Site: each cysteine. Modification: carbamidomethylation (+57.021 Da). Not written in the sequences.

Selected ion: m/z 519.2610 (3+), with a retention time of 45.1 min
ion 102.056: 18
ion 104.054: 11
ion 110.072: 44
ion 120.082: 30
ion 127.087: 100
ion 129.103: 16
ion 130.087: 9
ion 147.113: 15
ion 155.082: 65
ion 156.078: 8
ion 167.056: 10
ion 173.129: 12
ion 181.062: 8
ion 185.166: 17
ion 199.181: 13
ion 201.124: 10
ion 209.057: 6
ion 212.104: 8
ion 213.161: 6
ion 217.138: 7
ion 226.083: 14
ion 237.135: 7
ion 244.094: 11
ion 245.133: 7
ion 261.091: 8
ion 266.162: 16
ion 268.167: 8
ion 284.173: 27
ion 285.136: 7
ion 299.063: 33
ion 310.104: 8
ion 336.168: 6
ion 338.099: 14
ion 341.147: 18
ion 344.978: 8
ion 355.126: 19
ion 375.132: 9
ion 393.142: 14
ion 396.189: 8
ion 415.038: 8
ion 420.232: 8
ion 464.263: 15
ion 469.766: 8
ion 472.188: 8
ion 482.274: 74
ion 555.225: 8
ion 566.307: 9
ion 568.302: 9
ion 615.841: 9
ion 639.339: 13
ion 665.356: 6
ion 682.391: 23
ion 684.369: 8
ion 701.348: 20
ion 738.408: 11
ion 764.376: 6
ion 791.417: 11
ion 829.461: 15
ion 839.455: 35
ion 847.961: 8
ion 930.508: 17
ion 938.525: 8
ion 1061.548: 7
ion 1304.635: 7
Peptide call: GPPGGEMTFSIPTHK
Certainty: confident, 99%
Elemental formula: C69H106N18O21S; Share of listed intensity explained: 63%; Cleavages seen: 9 of 14; Source protein: Far upstream element-binding protein 2 (KHSRP, Q92945); Residues: 421-435; Organism: Homo sapiens; Residues whose order the peaks leave open: G1-P2, G4-E6, S10-I11, P12-T13
Peak annotations: 102.06 -> imm. E; 104.05 -> imm. M; 110.07 -> imm. H; 120.08 -> imm. F; 127.09 -> a2; 129.10 -> y1-H2O; 130.09 -> y1-NH3; 147.11 -> y1; 155.08 -> b2; 173.13 -> int SI-CO; 201.12 -> int SI; 212.10 -> int PGG; 226.08 -> int GGE-H2O; 244.09 -> int GGE; 261.09 -> int EM; 266.16 -> y2-H2O; 284.17 -> y2; 336.17 -> int PTH; 341.15 -> int PGGE; 375.13 -> int GGEM; 464.26 -> y4-H2O; 472.19 -> int PGGEM; 482.27 -> y4; 682.39 -> y6; 701.35 -> y13(2+); 829.46 -> y7; 930.51 -> y8; 1061.55 -> y9; 1304.64 -> y12

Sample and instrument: Sample from Homo sapiens. Recorded for this sample: strain: HEK293; material: cells; fraction: 14. Acquired with HCD fragmentation.